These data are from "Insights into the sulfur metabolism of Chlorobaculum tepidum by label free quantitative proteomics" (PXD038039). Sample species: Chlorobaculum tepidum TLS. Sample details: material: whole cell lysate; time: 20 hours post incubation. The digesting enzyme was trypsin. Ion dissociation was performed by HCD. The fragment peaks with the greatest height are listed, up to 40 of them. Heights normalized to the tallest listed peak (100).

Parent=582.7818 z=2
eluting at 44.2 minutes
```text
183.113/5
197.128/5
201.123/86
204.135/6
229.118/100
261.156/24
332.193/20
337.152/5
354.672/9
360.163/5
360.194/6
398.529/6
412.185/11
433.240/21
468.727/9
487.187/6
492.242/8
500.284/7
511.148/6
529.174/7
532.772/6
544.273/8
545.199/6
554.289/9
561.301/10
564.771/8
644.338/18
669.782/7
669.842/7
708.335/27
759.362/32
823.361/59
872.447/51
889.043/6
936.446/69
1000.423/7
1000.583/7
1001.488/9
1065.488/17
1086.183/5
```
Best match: VELDM[Oxidation]QTAGGK
Chance of being right: 0.99
Mods: oxidation on M5
Intensity explained: 81%
Cleavages seen: 9 of 10
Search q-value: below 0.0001
Organism: Chlorobaculum tepidum
Order taken from the database: G10-K11
Fragment ions: y2 (204.14) | y3 (261.16) | y4 (332.19) | y5 (433.24) | y6 (561.30) | y7 (708.34) | y7 2+ (354.67) | y8 (823.36) | y8 2+ (412.19) | y9 (936.45) | y9 2+ (468.73) | y10 (1065.49) | b2 (229.12) | y6-NH3 (544.27) | y7-CH4SO (644.34) | y8-CH4SO (759.36) | y9-CH4SO (872.45) | y10-CH4SO (1001.49) | a2 (201.12)